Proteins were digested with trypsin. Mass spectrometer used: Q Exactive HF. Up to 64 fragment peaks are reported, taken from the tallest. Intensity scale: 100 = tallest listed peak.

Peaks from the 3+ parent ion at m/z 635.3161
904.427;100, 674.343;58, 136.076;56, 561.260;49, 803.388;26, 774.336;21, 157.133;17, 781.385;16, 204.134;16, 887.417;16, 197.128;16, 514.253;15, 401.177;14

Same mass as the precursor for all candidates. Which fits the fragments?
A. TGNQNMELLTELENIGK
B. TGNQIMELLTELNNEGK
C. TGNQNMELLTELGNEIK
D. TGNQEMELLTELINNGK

Final answer: B, TGNQIMELLTELNNEGK. The matched b and y ions number 2 for A, 9 for B, 1 for C and 2 for D.

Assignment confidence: confident, 99%
Identified fragments: 204.13: y2, 401.18: b4, 514.25: b5, 561.26: y5, 674.34: y6, 774.34: b7, 803.39: y7, 887.42: b8, 904.43: y8